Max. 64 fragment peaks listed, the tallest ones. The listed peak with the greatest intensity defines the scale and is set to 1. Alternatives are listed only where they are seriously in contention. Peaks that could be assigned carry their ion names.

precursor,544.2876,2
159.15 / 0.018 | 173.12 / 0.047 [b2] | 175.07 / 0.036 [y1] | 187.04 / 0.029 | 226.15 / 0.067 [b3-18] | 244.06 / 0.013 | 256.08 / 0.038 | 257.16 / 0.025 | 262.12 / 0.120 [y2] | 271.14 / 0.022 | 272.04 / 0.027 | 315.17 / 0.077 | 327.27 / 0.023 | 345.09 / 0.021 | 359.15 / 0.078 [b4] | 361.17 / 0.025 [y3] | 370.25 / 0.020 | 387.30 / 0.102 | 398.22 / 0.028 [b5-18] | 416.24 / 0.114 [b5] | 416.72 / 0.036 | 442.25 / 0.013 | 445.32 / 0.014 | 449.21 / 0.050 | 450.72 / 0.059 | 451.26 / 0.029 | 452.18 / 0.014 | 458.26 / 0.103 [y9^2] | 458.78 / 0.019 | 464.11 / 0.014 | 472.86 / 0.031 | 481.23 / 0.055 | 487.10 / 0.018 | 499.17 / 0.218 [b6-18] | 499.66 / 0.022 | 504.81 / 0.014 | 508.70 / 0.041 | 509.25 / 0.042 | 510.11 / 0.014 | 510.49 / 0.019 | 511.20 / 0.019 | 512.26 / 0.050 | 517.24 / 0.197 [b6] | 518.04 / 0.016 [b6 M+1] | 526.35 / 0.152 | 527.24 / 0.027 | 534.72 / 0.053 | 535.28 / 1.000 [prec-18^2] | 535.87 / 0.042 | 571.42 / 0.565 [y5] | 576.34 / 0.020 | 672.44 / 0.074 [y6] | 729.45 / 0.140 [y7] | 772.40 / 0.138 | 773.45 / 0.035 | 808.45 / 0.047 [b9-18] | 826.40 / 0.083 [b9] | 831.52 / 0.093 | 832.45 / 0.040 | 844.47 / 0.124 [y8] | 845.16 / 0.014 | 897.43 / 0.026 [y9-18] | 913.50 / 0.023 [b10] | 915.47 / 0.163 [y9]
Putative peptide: ATADGTPLVSR
Confidence: 99%
Runners-up: none found
Theoretical neutral mass: 1086.5669 Da; Explained intensity: 67%; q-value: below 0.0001; From protein: Alpha-glucosidase (AB1Y20_009130, A0AB34K0R0); Species: Prymnesium parvum; Precursor neutral mass: 1086.561 Da

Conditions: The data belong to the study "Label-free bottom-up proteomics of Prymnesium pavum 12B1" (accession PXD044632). The biological material was derived from Prymnesium parvum. Experimental condition: strain: 12B1; material: lyophilized cell pellet; extract: tryptic peptides (urea/SDS lysate). Proteins were proteolysed with trypsin. Measured on Orbitrap Fusion (CID). Fragment masses are of low resolution, good to about 0.5 m/z.